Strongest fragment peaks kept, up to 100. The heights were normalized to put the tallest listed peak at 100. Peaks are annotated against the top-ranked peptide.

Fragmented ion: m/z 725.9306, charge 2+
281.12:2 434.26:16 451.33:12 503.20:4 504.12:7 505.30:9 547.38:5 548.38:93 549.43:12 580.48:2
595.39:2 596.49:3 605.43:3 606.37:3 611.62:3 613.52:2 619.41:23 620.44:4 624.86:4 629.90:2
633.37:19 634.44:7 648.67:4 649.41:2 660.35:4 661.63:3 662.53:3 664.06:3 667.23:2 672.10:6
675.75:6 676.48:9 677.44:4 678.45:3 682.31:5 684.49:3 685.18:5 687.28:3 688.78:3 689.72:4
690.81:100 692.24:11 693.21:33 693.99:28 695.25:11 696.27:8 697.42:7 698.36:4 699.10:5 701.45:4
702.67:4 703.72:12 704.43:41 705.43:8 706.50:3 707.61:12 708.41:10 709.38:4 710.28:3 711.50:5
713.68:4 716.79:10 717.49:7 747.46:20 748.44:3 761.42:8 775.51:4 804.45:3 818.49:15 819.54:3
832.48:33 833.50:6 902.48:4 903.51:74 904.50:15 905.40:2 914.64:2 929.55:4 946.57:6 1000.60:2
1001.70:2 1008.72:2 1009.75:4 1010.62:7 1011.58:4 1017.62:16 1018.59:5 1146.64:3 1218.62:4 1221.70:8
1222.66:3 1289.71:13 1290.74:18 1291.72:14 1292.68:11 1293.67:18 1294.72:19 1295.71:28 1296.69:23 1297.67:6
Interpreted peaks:
451.33 → y(1) +K(+304.21)
548.38 → y(2) +P
619.41 → y(3) +A
747.46 → y(5) +GA
818.49 → y(6) +A
946.57 → y(7) +Q
1017.62 → y(8) +A
434.26 → b(1) +(+304.21)-E
505.30 → b(2) +A
633.37 → b(3) +Q
704.43 → b(4) +A
761.42 → b(5) +G
832.48 → b(6) +A
903.51 → b(7) +A
929.55 → y(7)-NH3
687.28 → b(4)-NH3
605.43 → a(3)
804.45 → a(6)
716.79 → precursor-H2O²⁺
549.43 → y(2) M+1
620.44 → y(3) M+1
634.44 → b(3) M+1
705.43 → b(4) M+1
748.44 → y(5) M+1
819.54 → y(6) M+1
833.50 → b(6) M+1
904.50 → b(7) M+1
1018.59 → y(8) M+1
Candidates, best first:
  (+304.21)-EAQAGAAPK(+304.21) 0.99
Mods: a TMTpro tag on the N-terminus and a TMTpro tag on K9; Formula: C51[13C]14H109N13[15N]4O19; Theoretical neutral mass: 1449.8437 Da; Matched intensity: 45%; Bond coverage: 8 of 8; Protein: Cadherin-20 (CDH20, Q9HBT6); Protein positions: 688-696; Precursor neutral mass: 1449.847 Da

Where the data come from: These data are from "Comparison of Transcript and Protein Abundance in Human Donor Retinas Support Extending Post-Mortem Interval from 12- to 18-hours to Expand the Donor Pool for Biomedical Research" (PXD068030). The sample analysed here came from Homo sapiens. Experimental condition: material: retina (macular punch inferior to fovea); mixed in multiplex: post-mortem interval 12 h and 18 h, 7 donors; fraction: high pH fraction 21% acetonitrile. Digest: trypsin. Mass spectrometer: Orbitrap Eclipse. Fragmentation method: CID. MS2 resolution: low (0.5 m/z tolerance).